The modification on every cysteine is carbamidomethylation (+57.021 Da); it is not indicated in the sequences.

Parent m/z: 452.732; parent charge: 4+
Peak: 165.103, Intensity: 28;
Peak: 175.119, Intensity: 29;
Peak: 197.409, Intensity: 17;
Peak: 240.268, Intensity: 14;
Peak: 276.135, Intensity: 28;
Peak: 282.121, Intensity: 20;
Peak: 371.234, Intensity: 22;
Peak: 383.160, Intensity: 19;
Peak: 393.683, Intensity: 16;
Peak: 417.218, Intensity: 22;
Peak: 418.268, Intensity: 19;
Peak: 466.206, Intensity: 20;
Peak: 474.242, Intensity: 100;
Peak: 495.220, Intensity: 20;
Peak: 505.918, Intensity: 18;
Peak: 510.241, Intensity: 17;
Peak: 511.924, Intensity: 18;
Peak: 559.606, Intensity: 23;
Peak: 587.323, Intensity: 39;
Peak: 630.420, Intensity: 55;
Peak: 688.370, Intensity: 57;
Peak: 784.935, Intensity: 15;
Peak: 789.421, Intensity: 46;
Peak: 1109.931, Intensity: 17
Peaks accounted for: 175.12 is y1, 417.22 is y4, 474.24 is y5, 587.32 is y6, 688.37 is y7, 789.42 is y8, 510.24 is b10 2+
Proposed sequence: IGSHTTVEGHTTIGAGNR 90%
Formula: C74H122N26O27 | Calculated monoisotopic mass: 1806.8973 Da | Matched intensity: 45% | Bonds covered: 6 of 17 | Species: Cupriavidus metallidurans | Precursor neutral mass: 1806.899 Da | Order taken from the database: I1-H10, A15-N17

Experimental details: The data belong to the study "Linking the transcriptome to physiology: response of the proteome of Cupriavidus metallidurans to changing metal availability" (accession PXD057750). This sample is of Cupriavidus metallidurans CH34 origin. Sample conditions: medium: Tris-buffered mineral salt medium with sodium gluconate. For digestion, trypsin was used. The instrument was Orbitrap Exploris 480, and the fragmentation method was HCD.